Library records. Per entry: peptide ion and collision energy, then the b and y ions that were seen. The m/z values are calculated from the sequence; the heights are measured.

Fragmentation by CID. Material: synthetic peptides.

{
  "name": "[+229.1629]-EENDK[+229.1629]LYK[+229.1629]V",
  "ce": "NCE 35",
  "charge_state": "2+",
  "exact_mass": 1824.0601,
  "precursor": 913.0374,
  "msms": [[359.213,7,"b1"],[475.344,13,"y2"],[488.255,6,"b2"],[537.795,3,"b5²⁺"],[554.878,67,"y5²⁺"],[594.337,7,"b6²⁺"],[602.298,8,"b3"],[612.392,2,"y6²⁺"],[638.407,18,"y3"],[669.413,22,"y7²⁺"],[675.869,5,"b7²⁺"],[717.325,71,"b4"],[733.935,30,"y8²⁺"],[751.492,12,"y4"],[854.498,100,"b8²⁺"],[1074.583,12,"b5"],[1108.749,66,"y5"],[1187.667,14,"b6"],[1223.776,7,"y6"],[1337.819,10,"y7"],[1350.731,12,"b7"],[1466.862,5,"y8"]]
}

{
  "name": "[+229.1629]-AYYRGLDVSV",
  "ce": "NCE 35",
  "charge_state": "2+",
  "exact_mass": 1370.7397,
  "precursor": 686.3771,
  "msms": [[301.207,2,"b1"],[464.271,3,"b2"],[477.274,2,"b6²⁺"],[534.787,100,"b7²⁺"],[584.322,8,"b8²⁺"],[627.334,6,"b3"],[908.484,1,"y8"],[1071.547,2,"y9"]]
}

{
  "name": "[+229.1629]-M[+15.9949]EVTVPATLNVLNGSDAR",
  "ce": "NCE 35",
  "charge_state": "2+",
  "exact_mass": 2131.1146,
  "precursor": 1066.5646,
  "msms": [[377.206,2,"b1"],[505.237,2,"y5"],[506.248,7,"b2"],[605.317,7,"b3"],[619.279,3,"y6"],[706.364,13,"b4"],[713.886,6,"y14²⁺"],[732.363,4,"y7"],[805.433,25,"b5"],[831.432,3,"y8"],[945.475,5,"y9"],[973.523,2,"b7"],[1159.607,5,"y11"],[1230.644,3,"y12"],[1327.696,100,"y13"],[1400.766,2,"b11"],[1426.765,10,"y14"],[1527.812,15,"y15"],[1626.881,6,"y16"],[1627.893,7,"b13"],[1755.924,4,"y17"],[1886.973,5,"b16"]]
}

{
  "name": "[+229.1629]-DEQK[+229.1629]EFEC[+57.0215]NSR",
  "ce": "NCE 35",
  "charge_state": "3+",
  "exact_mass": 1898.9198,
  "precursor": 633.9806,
  "msms": [[262.151,4,"y2"],[345.197,45,"b1"],[376.194,5,"y3"],[474.240,37,"b2"],[480.282,32,"b4²⁺"],[536.225,56,"y4"],[544.803,65,"b5²⁺"],[602.298,92,"b3"],[618.337,61,"b6²⁺"],[649.822,9,"y8²⁺"],[665.267,8,"y5"],[682.859,83,"b7²⁺"],[713.851,66,"y9²⁺"],[762.874,34,"b8²⁺"],[778.372,100,"y10²⁺"],[812.336,34,"y6"],[819.895,53,"b9²⁺"],[863.411,95,"b10²⁺"],[941.378,11,"y7"],[1364.710,1,"b7"]]
}

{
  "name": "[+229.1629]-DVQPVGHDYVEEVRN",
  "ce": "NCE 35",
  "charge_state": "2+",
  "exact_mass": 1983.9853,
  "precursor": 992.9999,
  "msms": [[345.197,27,"b1"],[388.230,2,"y3"],[444.266,4,"b2"],[517.273,2,"y4"],[539.280,1,"b8²⁺"],[572.324,16,"b3"],[620.812,2,"b9²⁺"],[646.315,2,"y5"],[669.377,2,"b4"],[670.346,1,"b10²⁺"],[707.341,2,"y12²⁺"],[734.867,6,"b11²⁺"],[745.384,5,"y6"],[768.445,10,"b5"],[771.371,1,"y13²⁺"],[799.388,6,"b12²⁺"],[820.905,5,"y14²⁺"],[825.467,2,"b6"],[848.923,6,"b13²⁺"],[908.447,20,"y7"],[926.973,100,"b14²⁺"],[962.526,20,"b7"],[1023.474,5,"y8"],[1077.553,16,"b8"],[1160.533,1,"y9"],[1217.555,6,"y10"],[1240.616,1,"b9"],[1316.623,4,"y11"],[1339.684,2,"b10"],[1413.676,16,"y12"],[1468.727,5,"b11"],[1597.770,2,"b12"],[1640.803,12,"y14"],[1696.838,2,"b13"]]
}

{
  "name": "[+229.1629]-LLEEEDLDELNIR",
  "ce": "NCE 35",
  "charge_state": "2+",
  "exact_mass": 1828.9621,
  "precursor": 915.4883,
  "msms": [[288.203,5,"y2"],[343.254,28,"b1"],[380.203,1,"y6²⁺"],[402.246,5,"y3"],[456.338,20,"b2"],[494.259,1,"y8²⁺"],[515.330,16,"y4"],[558.780,9,"y9²⁺"],[585.381,30,"b3"],[623.302,5,"y10²⁺"],[644.373,100,"y5"],[714.424,19,"b4"],[744.365,3,"y12²⁺"],[759.400,17,"y6"],[843.466,33,"b5"],[872.484,84,"y7"],[958.493,86,"b6"],[987.511,12,"y8"],[1071.577,11,"b7"],[1116.553,22,"y9"],[1186.604,89,"b8"],[1245.596,27,"y10"],[1315.647,22,"b9"],[1374.638,16,"y11"],[1428.731,7,"b10"],[1487.722,19,"y12"],[1542.774,9,"b11"],[1655.858,9,"b12"]]
}

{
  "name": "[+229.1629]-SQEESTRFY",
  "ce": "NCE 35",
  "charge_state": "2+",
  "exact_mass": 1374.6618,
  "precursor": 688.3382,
  "msms": [[317.202,10,"b1"],[329.150,11,"y2"],[445.261,13,"b2"],[485.251,6,"y3"],[524.267,100,"b7²⁺"],[574.303,48,"b3"],[586.298,7,"y4"],[597.801,29,"b8²⁺"],[673.330,54,"y5"],[703.346,54,"b4"],[790.378,23,"b5"],[802.373,41,"y6"],[891.426,15,"b6"],[931.416,13,"y7"],[1047.527,1,"b7"],[1059.474,13,"y8"]]
}

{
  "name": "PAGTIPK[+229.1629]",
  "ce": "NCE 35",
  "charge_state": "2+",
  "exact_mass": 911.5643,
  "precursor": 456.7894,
  "msms": [[169.097,3,"b2"],[372.744,15,"y5²⁺"],[376.276,4,"y1"],[408.263,3,"y6²⁺"],[440.250,29,"b5"],[473.328,100,"y2"],[537.303,1,"b6"],[744.482,5,"y5"]]
}

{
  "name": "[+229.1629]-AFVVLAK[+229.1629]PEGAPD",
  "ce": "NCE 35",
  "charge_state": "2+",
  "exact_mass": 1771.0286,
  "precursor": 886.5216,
  "msms": [[301.207,5,"b1"],[448.276,15,"b2"],[547.344,19,"b3"],[585.251,9,"y6"],[594.399,24,"b7²⁺"],[642.926,2,"b8²⁺"],[646.413,21,"b4"],[707.447,38,"b9²⁺"],[736.422,31,"y12²⁺"],[759.497,16,"b5"],[771.476,100,"b11²⁺"],[820.003,12,"b12²⁺"],[830.534,21,"b6"],[942.509,10,"y7"],[1013.547,13,"y8"],[1126.631,16,"y9"],[1187.792,22,"b7"],[1225.699,13,"y10"],[1324.767,8,"y11"],[1471.836,4,"y12"],[1541.946,2,"b11"]]
}

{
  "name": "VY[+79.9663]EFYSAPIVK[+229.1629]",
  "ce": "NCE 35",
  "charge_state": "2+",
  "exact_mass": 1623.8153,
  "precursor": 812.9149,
  "msms": [[343.105,6,"b2"],[376.276,25,"y1"],[472.148,8,"b3"],[475.344,10,"y2"],[577.345,2,"y8²⁺"],[588.428,3,"y3"],[619.216,9,"b4"],[641.866,7,"y9²⁺"],[685.481,100,"y4"],[756.518,26,"y5"],[763.381,70,"y10²⁺"],[782.280,29,"b5"],[843.550,28,"y6"],[869.312,7,"b6"],[940.349,33,"b7"],[1006.613,12,"y7"],[1037.402,2,"b8"],[1150.486,5,"b9"],[1153.682,5,"y8"],[1249.554,12,"b10"],[1282.724,4,"y9"]]
}